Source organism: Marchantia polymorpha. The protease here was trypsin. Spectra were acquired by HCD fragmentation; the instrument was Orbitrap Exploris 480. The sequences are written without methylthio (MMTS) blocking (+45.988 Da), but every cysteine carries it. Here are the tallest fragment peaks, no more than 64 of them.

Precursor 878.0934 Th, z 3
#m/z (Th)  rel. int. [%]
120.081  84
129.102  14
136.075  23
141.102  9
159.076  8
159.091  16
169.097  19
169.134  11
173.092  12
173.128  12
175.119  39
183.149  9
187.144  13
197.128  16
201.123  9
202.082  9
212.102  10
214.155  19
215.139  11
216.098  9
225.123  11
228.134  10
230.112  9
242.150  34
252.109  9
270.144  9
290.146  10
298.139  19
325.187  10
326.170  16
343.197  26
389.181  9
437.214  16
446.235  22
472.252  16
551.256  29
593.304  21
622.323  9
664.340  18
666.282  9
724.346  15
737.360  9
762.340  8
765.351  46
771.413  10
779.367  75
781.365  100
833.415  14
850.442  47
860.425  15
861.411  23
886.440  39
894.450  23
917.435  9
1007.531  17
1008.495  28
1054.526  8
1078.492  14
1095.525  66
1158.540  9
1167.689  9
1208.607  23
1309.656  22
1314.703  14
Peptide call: QLTPAEYNTGTFTLSNLGMFGVDR
How sure: 99%
Modifications: none; Elemental formula: C116H178N30O38S; Explained intensity: 60%; Cleavages seen: 14 of 23; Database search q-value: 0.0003; Neutral mass: 2631.258 Da
Labelled peaks: 175.119 y1 +R | 290.146 y2 +D | 446.235 y4 +GV | 593.304 y5 +F | 724.346 y6 +M | 781.365 y7 +G | 894.450 y8 +L | 1008.495 y9 +N | 1095.525 y10 +S | 1208.607 y11 +L | 1309.656 y12 +T | 242.150 b2 +QL | 343.197 b3 +T | 917.435 b8 | 1078.492 y10-NH3 | 225.123 b2-NH3 | 325.187 b3-H2O | 326.170 b3-NH3 | 622.323 b6-H2O | 1158.540 b11-H2O | 214.155 a2 | 141.102 int. PA-CO | 159.076 int. TG | 169.097 int. PA | 173.128 int. LS-CO | 187.144 int. LT-CO | 197.128 int. LT-H2O | 201.123 int. LS | 202.082 int. SN | 215.139 int. LT | 216.098 int. NT | 228.134 int. NL | 270.144 int. TPA | 298.139 int. PAE | 120.081 imm. F | 136.075 imm. Y